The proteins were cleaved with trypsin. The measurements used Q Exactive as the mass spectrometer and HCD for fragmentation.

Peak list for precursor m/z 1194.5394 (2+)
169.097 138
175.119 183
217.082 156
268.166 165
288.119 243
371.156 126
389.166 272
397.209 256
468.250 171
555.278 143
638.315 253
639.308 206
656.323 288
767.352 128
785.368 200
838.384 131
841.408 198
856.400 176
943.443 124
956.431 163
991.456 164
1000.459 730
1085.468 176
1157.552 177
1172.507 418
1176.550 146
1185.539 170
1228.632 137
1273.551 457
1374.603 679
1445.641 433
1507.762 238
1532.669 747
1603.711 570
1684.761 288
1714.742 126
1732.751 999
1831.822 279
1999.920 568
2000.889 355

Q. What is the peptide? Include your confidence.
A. TDATPAVEASATTSEDTTSFTER
P(correct): 99%

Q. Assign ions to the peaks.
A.
175.119 y1
639.308 y5
841.408 y7
956.431 y8
1085.468 y9
1172.507 y10
1273.551 y11
1374.603 y12
1445.641 y13
1532.669 y14
1603.711 y15
1732.751 y16
1831.822 y17
1999.920 y19
1000.459 y19++
217.082 b2
288.119 b3
389.166 b4
656.323 b7
785.368 b8
856.400 b9
943.443 b10
1714.742 y16-H2O
991.456 y19-H2O++
371.156 b4-H2O
638.315 b7-H2O
767.352 b8-H2O
1185.539 precursor-H2O++
169.097 internal PA
268.166 internal PAV
397.209 internal PAVE
555.278 internal PAVEAS

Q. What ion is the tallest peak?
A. m/z 1732.751 is identified as y16, representing the last 16 residues (EASATTSEDTTSFTER), charge 1+.